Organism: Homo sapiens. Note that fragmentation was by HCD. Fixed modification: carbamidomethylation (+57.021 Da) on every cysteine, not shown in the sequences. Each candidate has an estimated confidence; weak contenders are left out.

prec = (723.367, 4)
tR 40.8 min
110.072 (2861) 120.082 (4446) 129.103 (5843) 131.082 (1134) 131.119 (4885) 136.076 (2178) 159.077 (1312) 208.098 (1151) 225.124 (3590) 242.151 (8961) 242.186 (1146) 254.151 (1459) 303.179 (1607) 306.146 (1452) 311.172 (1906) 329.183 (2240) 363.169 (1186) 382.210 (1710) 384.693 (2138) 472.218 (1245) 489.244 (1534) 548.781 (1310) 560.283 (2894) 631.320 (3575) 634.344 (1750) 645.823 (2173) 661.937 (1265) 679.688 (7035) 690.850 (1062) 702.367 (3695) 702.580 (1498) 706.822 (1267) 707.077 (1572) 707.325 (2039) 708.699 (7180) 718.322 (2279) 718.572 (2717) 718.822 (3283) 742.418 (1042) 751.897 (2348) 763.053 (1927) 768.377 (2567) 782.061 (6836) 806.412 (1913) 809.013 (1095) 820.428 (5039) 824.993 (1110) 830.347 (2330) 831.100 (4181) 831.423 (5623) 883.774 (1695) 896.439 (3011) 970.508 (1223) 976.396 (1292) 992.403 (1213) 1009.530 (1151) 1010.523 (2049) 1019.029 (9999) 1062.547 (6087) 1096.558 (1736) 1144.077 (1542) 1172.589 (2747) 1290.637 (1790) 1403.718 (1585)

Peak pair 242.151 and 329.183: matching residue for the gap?
Delta = 87.032; match: serine (S) (residue mass 87.032).

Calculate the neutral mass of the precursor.
The calculation (m/z − 1.00728) × 4 returns 2889.439 Da.

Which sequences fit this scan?
LQSAFGYSPSNVHVIGHSLGAHAAGEAGR [0.99]

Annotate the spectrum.
1019.029,y_21^2+
242.151,b_2
708.699,y_22^3+
679.688,y_21^3+
782.061,y_24^3+
1062.547,y_22^2+
820.428,y_17^2+
120.082,Imm-F
702.367,y_15^2+
225.124,b_2-NH3
631.320,y_7
896.439,y_10
560.283,y_6
110.072,Imm-H
1172.589,y_24^2+
768.377,y_8
751.897,y_16^2+
329.183,b_3
136.076,Imm-Y
645.823,y_14^2+
384.693,y_8^2+
1010.523,y_21-NH3^2+
763.053,y_23^3+
311.172,b_3-H2O
1290.637,y_14
1096.558,y_12
382.210,b_4-H2O
883.774,y_27^3+
303.179,y_3
1403.718,y_15
1144.077,y_23^2+
489.244,y_5
306.146,SAF internal
159.077,SA internal
548.781,y_12^2+
472.218,y_5-NH3
970.508,y_20^2+
363.169,SAFG internal
1009.530,y_11
131.082,SA-CO internal

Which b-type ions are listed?
b2 and b3.

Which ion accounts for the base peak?
The peak at m/z 1019.029 comes from y_21^2+, that is, the last 21 residues (PSNVHVIGHSLGAHAAGEAGR), charge 2+.